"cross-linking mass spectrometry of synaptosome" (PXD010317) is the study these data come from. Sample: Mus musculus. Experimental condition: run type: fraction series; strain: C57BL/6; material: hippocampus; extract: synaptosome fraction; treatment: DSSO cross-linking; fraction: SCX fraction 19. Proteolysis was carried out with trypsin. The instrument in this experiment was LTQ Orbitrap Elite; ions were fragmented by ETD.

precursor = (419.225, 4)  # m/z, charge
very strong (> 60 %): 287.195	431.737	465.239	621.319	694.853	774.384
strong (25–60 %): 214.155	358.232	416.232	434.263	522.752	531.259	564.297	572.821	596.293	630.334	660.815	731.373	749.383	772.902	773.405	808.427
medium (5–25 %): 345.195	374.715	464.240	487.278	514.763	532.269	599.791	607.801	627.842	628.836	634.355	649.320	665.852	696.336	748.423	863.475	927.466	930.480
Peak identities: 287.195 is z2, 694.853 is c13(2+), 431.737 is z7(2+), 621.319 is c12(2+), 434.263 is z3, 564.297 is c11(2+), 773.405 is c14(2+) iso1, 630.334 is z11(2+), 416.232 is c4, 772.902 is c14(2+), 572.821 is z10(2+), 531.259 is c5, 731.373 is z13(2+), 214.155 is c2, 665.852 is z12(2+), 863.475 is z7+H, 345.195 is c3, 514.763 is c10(2+), 927.466 is c9, 464.240 is c9(2+), 374.715 is z6(2+), 748.423 is z6
Rank 1: VPMADKPGNTVNFRK, very high
Share of listed intensity explained: 63%
Backbone bonds with an ion: 11 of 14
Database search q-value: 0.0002
From protein: Eukaryotic translation initiation factor 4 gamma 3 (Eif4g3, Q80XI3)
Location: 816-830